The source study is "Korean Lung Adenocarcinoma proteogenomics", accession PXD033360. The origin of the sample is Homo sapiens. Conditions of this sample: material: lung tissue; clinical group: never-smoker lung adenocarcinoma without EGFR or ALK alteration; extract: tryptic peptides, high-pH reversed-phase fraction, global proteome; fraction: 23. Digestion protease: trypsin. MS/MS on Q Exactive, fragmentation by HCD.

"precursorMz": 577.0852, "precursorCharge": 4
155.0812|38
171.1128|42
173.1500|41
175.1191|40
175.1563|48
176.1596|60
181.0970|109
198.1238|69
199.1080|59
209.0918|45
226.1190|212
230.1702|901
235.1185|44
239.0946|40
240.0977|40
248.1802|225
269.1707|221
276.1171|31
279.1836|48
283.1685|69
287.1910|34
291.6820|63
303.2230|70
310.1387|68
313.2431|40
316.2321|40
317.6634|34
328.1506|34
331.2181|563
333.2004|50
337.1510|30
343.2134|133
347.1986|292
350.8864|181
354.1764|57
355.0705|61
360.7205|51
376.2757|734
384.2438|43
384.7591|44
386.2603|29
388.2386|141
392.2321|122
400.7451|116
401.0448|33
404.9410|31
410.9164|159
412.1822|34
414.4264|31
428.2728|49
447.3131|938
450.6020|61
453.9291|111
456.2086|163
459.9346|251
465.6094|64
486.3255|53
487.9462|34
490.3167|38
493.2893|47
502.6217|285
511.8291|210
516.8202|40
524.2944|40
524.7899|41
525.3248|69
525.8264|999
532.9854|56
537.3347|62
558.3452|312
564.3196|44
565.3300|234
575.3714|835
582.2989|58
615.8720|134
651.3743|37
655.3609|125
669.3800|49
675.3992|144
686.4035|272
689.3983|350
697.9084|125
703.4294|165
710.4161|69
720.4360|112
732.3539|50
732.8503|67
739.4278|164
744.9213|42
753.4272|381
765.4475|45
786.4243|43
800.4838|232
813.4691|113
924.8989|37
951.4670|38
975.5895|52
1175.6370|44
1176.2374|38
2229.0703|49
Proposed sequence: [TMT6plex]-TPHQK[TMT6plex]PTEQPQQAK[TMT6plex] (confidence 0.99)
PTMs: a TMT 6/10/11-plex tag on the N-terminus, a TMT 6/10/11-plex tag on K5 and a TMT 6/10/11-plex tag on K14
Chemical formula: C93[13C]12H172N25[15N]3O29
Theoretical neutral mass: 2304.3159 Da
Mass error: -1.8 ppm
Explained intensity: 70%
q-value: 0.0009
Protein: NFX1-type zinc finger-containing protein 1 (ZNFX1, Q9P2E3)
Position in protein: 129-142
Precursor neutral mass: 2304.312 Da
Stretches of unproven order: P6-E8
Peaks accounted for:
171.11,internal PT-CO
181.10,internal PT-H2O
198.12,internal QP-CO
199.11,internal PT
226.12,internal QP
230.17,intact tag
235.12,internal PH
283.17,b3^2+
303.22,a1
310.14,internal PTE-H2O
328.15,internal PTE
331.22,b1
347.20,b4^2+
350.89,b5^3+
354.18,internal QPQ
376.28,y1
392.23,y5-NH3^2+
400.75,y5^2+
428.27,b2
447.31,y2
456.21,internal PTEQ
459.93,b8^3+
486.33,internal QK[TMT6plex]
502.62,b9^3+
516.82,b5-H2O^2+
525.83,b5^2+
537.33,a3
558.35,y3-NH3
565.33,b3
575.37,y3
615.87,b7-H2O^2+
686.40,y4-NH3
689.40,b8^2+
703.43,y4
720.44,internal PHQK[TMT6plex]
744.92,b9-NH3^2+
753.43,b9^2+
800.48,y5